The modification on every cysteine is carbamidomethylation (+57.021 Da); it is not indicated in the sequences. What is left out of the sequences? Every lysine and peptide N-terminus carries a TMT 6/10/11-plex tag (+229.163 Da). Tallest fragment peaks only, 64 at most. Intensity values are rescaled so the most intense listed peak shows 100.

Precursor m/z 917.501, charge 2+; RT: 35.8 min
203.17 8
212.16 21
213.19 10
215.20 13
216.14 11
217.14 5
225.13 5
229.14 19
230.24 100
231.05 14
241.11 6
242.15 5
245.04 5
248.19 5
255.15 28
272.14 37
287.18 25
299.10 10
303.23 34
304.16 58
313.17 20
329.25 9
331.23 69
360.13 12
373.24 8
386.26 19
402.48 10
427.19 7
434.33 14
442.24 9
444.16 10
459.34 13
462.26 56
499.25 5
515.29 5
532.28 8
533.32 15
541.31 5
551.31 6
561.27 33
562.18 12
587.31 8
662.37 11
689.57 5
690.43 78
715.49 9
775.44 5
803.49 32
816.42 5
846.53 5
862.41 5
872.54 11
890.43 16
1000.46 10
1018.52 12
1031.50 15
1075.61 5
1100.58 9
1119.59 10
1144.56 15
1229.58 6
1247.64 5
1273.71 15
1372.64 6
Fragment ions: {"b4": 690.43, "b1": 331.23, "b2": 462.26, "y2": 272.14, "a1": 303.23, "b3": 561.27, "b5": 803.49, "y2-17": 255.15, "b6": 890.43, "y9": 1031.50, "y10": 1144.56, "a3": 533.32, "y11": 1273.71, "a2": 434.33, "b7": 1018.52, "b3+i": 562.18, "a4": 662.37, "b6-18": 872.54, "b7-18": 1000.46, "b2-18": 444.16, "b8": 1119.59, "y6": 715.49, "y3": 373.24, "y5": 587.31, "b9-18": 1229.58, "y12": 1372.64, "y7": 816.42, "a5": 775.44, "b9": 1247.64, "a6": 862.41}
Putative peptide: TMVELSQTQTLTPR [very strong, 99%]
Explained intensity: 56%
Bond coverage: 11 of 13

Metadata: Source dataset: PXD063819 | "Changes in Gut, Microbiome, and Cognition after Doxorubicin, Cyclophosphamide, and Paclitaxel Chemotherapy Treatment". This one is from Mus musculus. Proteins were proteolysed with trypsin. The spectra were recorded on Orbitrap Eclipse. Expect fragment mass errors of up to 0.5 m/z.